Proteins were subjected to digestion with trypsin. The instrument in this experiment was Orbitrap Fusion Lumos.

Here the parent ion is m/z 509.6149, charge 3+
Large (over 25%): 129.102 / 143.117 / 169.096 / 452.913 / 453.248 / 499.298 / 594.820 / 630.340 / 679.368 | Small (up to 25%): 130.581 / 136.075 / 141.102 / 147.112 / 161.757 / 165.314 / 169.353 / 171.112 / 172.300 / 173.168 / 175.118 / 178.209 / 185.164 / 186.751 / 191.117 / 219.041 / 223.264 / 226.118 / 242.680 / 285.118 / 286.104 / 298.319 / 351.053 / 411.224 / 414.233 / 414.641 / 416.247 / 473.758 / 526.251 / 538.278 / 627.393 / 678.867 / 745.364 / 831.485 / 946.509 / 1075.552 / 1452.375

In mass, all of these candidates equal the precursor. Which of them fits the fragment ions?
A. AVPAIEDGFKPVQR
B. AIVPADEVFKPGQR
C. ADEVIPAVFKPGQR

AVPAIEDGFKPVQR, labeled A.

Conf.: high
Annotated peaks: 175.118 -> y(1), 499.298 -> y(4), 627.393 -> y(5), 831.485 -> y(7), 416.247 -> y(7) 2+, 946.509 -> y(8), 473.758 -> y(8) 2+, 1075.552 -> y(9), 538.278 -> y(9) 2+, 594.820 -> y(10) 2+, 630.340 -> y(11) 2+, 678.867 -> y(12) 2+, 452.913 -> y(12) 3+, 171.112 -> b(2), 143.117 -> a(2), 141.102 -> int. PA-CO, 169.096 -> int. PA, 411.224 -> int. PAIE, 526.251 -> int. PAIED, 679.368 -> y(12) 2+ iso1